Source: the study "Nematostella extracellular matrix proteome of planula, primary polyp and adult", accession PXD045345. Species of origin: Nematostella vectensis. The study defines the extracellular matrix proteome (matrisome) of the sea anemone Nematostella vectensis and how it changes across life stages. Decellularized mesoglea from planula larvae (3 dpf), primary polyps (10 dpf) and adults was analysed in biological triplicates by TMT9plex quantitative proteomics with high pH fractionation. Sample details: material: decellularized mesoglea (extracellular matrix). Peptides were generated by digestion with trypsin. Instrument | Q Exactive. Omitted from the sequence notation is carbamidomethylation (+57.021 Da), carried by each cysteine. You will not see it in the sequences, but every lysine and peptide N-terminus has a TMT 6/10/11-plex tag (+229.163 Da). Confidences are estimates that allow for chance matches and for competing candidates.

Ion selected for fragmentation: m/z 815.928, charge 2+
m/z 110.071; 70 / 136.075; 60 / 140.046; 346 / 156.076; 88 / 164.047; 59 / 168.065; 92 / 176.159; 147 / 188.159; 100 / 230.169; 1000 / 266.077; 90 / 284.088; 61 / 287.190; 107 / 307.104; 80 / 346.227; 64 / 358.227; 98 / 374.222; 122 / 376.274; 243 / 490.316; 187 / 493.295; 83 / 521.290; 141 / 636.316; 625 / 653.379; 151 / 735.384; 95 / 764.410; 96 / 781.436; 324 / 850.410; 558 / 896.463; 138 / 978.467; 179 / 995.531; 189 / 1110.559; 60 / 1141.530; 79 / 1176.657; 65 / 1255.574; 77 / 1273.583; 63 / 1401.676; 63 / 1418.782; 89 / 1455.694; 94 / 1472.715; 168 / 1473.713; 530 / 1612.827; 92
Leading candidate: GSFDVDQYNK
Conf.: confident, 99%
Modifications: only the fixed ones
Monoisotopic mass: 1629.8404 Da
Bond coverage: 9 of 9
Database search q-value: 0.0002
Interpreted peaks: Y immonium = 136.075, cleaved tag = 230.169, b1 = 287.190, a2 = 346.227, b2 = 374.222, y1 = 376.274, y2 = 490.316, a3 = 493.295, b3 = 521.290, b4 = 636.316, y3 = 653.379, b5 = 735.384, y4-NH3 = 764.410, y4 = 781.436, b6 = 850.410, y5 = 896.463, b7 = 978.467, y6 = 995.531, y7 = 1110.559, b8 = 1141.530, b9 = 1255.574